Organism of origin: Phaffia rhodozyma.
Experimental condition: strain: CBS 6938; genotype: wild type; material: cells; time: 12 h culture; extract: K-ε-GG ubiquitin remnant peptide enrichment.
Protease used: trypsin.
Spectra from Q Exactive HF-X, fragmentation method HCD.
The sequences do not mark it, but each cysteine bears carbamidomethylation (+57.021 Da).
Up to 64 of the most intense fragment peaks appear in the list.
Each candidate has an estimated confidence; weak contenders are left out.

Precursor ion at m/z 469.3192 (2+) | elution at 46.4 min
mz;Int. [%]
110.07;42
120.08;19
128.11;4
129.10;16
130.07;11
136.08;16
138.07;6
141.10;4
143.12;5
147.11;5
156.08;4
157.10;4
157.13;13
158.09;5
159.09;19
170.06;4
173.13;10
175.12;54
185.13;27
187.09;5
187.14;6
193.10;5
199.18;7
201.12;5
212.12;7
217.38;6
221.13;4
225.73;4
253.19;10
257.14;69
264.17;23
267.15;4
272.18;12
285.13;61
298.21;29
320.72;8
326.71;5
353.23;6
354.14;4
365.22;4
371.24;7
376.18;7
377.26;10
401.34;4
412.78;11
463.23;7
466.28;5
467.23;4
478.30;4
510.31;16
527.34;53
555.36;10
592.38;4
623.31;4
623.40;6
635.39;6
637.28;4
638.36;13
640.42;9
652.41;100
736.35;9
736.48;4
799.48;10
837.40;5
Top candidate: LAIIPVRR (firm)
Modified residues: none
Chemical formula: C43H80N14O9
Share of listed intensity explained: 32%
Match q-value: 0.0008
Neutral mass: 936.624 Da
Order taken from the database: P5-R7
Marked peaks:
- 157.13: a(2)
- 158.09: y(1)-NH3
- 175.12: y(1)
- 185.13: b(2)
- 264.17: y(4)²⁺
- 298.21: b(3)
- 320.72: y(5)²⁺
- 353.23: internal-PVR
- 377.26: y(6)²⁺
- 412.78: y(7)²⁺
- 510.31: y(4)-NH3
- 527.34: y(4)
- 623.40: y(5)-NH3
- 640.42: y(5)
- 736.48: y(6)-NH3